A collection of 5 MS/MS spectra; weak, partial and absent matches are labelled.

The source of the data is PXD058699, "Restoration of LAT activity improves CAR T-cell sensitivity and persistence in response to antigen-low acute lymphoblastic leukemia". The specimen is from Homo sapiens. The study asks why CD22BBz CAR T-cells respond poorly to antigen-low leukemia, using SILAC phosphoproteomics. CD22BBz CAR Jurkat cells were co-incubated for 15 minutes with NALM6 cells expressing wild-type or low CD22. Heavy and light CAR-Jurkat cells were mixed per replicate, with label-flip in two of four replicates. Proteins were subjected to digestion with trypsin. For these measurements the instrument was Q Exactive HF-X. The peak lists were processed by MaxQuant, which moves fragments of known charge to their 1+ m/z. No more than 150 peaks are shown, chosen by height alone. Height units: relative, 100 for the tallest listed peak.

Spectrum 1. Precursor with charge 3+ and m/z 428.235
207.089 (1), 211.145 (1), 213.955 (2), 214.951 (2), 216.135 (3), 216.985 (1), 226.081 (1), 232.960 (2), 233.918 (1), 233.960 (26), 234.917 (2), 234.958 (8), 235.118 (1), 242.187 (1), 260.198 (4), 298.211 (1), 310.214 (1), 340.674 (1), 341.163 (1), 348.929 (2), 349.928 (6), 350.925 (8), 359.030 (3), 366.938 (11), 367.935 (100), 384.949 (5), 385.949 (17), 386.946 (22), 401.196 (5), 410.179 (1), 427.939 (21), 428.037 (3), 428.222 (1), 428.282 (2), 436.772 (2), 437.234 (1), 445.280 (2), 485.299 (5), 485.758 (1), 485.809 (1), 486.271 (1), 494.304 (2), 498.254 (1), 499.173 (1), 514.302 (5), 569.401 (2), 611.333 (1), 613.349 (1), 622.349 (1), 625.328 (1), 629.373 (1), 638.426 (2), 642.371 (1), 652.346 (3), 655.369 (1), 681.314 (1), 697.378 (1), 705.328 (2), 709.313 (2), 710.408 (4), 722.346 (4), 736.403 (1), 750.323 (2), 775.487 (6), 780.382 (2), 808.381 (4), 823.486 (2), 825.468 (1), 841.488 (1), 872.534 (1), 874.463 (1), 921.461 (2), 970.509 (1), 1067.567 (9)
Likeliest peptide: SKPPHS[Phospho]PLVLK
Confidence: 0.90
Modified residues: phosphorylation on S6
Calculated monoisotopic mass: 1281.6846 Da
Protein's organism: Homo sapiens
Cleavage: one end was not made by the enzyme
Stretches of unproven order: S1-K2, P7-V9, L10-K11
Assigned peaks: 216.135 b2, 242.187 y2-18, 260.198 y2, 436.772 y8-98^2, 437.234 y7^2, 485.299 y9-98^2, 485.758 y8^2, 569.401 y5, 638.426 y6-98, 736.403 y6, 775.487 y7-98, 872.534 y8-98, 970.509 y8, 1067.567 y9

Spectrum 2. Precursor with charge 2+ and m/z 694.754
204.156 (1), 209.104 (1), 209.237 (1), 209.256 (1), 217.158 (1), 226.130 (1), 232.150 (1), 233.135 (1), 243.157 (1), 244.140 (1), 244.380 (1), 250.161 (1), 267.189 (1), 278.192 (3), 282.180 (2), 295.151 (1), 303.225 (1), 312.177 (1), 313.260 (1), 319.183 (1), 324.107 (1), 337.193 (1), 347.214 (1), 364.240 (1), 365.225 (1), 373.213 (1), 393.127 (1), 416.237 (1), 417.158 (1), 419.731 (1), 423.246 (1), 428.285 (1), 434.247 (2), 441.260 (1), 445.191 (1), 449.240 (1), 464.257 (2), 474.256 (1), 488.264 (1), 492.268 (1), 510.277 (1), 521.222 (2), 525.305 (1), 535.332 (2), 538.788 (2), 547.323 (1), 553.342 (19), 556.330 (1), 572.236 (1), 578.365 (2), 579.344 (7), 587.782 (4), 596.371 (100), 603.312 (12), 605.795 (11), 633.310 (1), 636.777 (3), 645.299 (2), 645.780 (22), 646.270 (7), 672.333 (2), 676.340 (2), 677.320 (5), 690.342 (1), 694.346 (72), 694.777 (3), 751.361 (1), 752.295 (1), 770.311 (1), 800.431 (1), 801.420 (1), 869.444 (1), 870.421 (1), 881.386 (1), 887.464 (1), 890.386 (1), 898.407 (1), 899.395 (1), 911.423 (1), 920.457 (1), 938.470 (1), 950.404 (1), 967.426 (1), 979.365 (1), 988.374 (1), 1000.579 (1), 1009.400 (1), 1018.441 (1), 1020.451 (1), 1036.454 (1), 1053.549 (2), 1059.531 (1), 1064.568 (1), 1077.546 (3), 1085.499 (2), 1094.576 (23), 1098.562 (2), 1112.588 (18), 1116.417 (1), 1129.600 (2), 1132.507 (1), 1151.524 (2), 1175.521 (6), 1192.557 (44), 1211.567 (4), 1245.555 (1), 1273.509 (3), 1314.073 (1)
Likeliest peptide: S[Phospho]RS[Phospho]KS[Phospho]PGHHR
Confidence: 0.75
Assigned peaks: 226.130 b2-98, 295.151 y2-17, 312.177 y2, 324.107 b2, 393.127 b3-98, 449.240 y3, 521.222 b4-98, 603.312 y5, 672.333 y6-98, 752.295 y6-18, 770.311 y6, 800.431 y7-98, 881.386 y7-17, 898.407 y7, 967.426 y8-98, 979.365 b8-98, 1116.417 b9-98

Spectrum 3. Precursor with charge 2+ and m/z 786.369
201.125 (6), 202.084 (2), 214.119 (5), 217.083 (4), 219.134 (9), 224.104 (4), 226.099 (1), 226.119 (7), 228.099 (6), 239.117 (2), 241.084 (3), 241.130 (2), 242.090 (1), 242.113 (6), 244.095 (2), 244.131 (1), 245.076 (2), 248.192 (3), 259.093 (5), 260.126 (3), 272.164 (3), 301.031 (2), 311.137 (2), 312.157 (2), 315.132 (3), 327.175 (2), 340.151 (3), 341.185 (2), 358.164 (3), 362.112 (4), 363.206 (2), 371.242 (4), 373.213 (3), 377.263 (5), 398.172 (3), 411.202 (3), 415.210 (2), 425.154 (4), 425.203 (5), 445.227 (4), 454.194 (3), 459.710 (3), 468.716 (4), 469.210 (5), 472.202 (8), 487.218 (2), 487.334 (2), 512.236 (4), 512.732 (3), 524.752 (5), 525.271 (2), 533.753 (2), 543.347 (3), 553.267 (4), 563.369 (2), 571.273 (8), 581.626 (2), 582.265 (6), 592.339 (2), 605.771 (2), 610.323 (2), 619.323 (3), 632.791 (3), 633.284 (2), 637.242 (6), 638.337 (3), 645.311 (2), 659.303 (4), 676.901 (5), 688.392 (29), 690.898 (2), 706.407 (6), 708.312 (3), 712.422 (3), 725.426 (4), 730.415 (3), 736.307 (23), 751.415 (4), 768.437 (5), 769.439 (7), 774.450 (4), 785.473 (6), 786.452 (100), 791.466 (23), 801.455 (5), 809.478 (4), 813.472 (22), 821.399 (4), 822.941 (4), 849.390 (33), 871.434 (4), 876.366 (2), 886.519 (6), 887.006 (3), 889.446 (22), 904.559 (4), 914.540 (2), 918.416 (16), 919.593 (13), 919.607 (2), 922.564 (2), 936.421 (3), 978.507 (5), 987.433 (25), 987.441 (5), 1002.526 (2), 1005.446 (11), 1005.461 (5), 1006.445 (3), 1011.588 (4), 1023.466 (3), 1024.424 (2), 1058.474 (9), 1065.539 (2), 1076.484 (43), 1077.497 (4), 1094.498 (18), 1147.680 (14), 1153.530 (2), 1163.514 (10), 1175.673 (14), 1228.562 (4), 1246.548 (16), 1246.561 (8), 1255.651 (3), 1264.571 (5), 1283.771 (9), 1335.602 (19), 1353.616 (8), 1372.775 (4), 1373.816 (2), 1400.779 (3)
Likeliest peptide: TRS[Phospho]PDVISSASTALS
Confidence: 0.98
Modified residues: phosphorylation on S3
Calculated monoisotopic mass: 1570.7240 Da
Protein's organism: Homo sapiens
Cleavage: one end was not made by the enzyme
Stretches of unproven order: T1-S3, P4-D5, S11-A13, L14-S15
Assigned peaks: 201.125 y2-18, 219.134 y2, 241.130 b2-17, 260.126 int AST, 272.164 y3-18, 312.157 int PDV, 327.175 b3-98, 373.213 y4-18, 425.154 b3, 425.203 b7^2, 459.710 b8-18^2, 468.716 b8^2, 512.236 b9^2, 582.265 b11-18^2, 632.791 b12-18^2, 633.284 b12-17^2, 637.242 b5, 638.337 b6-98, 708.312 a6, 736.307 b6, 751.415 b7-98, 821.399 a7, 849.390 b7, 918.416 b8-18, 936.421 b8, 1005.446 b9-18, 1006.445 b9-18 isotope, 1023.466 b9, 1076.484 b10-18, 1077.497 b10-18 isotope, 1094.498 b10, 1163.514 b11-18, 1255.651 b13-98, 1264.571 b12-18, 1335.602 b13-18, 1353.616 b13

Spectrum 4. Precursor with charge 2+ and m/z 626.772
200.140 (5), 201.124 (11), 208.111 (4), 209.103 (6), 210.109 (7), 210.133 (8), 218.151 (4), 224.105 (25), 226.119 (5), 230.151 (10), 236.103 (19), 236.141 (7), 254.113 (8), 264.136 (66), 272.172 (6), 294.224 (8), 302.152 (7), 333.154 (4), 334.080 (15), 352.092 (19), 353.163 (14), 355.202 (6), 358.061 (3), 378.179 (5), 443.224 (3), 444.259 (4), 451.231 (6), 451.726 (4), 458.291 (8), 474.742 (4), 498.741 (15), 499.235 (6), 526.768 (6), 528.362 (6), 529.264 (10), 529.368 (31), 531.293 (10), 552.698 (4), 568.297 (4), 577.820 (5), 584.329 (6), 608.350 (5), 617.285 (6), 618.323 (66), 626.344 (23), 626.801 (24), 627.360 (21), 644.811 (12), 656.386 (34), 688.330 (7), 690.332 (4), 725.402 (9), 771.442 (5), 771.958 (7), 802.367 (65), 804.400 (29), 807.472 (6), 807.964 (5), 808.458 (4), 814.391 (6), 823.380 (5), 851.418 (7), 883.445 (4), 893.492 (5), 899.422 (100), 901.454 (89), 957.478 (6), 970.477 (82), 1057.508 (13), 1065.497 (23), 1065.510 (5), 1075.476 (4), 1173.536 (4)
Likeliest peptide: PSS[Phospho]PWSSTAPR
Confidence: 0.95
Modified residues: phosphorylation on S3
Calculated monoisotopic mass: 1251.5285 Da
Protein's organism: Homo sapiens
Stretches of unproven order: P1-S3, T8-A9, P10-R11
Assigned peaks: 254.113 b3-98, 272.172 y2, 334.080 b3-18, 352.092 b3, 444.259 y4, 451.231 y8^2, 529.264 y10-98^2, 531.293 y5, 618.323 y6, 804.400 y7, 883.445 y8-18, 901.454 y8, 970.477 y9-98, 1057.508 y10-98

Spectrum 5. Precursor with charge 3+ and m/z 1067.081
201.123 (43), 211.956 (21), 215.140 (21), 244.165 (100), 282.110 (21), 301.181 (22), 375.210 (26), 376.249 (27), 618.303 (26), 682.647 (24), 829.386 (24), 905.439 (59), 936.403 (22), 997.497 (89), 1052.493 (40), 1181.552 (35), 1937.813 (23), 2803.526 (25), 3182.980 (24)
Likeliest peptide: LEDS[Phospho]EVRSVAS[Phospho]NQS[Phospho]EM[Oxidation]EFSSLQDMPK
Confidence: 0.45
Runners-up: LEDSEVRS[Phospho]VAS[Phospho]NQS[Phospho]EM[Oxidation]EFSSLQDMPK (0.35)
Same sequence; the site is what is uncertain.
Protein's organism: Homo sapiens
Assigned peaks for the first candidate: 201.123 int SL, 215.140 a2, 244.165 y2, 375.210 y3, 618.303 y5, 905.439 y8, 997.497 b9-98, 1052.493 y9, 1181.552 y10